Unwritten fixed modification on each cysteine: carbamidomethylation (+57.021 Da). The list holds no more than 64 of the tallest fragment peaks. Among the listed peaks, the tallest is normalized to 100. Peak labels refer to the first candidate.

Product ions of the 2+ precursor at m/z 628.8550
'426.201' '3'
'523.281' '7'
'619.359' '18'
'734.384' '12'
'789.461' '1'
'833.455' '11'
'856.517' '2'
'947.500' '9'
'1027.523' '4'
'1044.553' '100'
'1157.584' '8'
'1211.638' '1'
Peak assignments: y5 619.359, y6 +D 734.384, y7 +V 833.455, y8 +N 947.500, y9 +P 1044.553, y9-NH3 1027.523, PNVD internal 426.201
Proposed peptides:
- VLPNVDPSLFR, high
Mods: none
Elemental formula: C58H93N15O16
Calculated mass: 1255.6925 Da
Cleavages seen: 5 of 10
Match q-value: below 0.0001
Neutral mass: 1255.695 Da

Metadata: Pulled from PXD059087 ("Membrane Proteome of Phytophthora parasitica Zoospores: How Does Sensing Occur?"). Species sampled: Phytophthora nicotianae. Flagella and cell bodies separated, membrane proteins enriched (Mem-PER kit), SDS-PAGE gel bands trypsin-digested, C18 desalted; nanoElute C18 Aurora column, timsTOF Pro, positive DDA-PASEF, PEAKS label-free quantification. Experimental condition: material: zoospore flagella membrane fraction; time: zoospore stage; medium: V8 liquid medium, then 2% water agar for 7 days, zoospores released in water; extract: membrane-enriched (Mem-PER), SDS-PAGE gel band in-gel tryptic digest. Digestion protease: trypsin. The measurements were made on timsTOF Pro.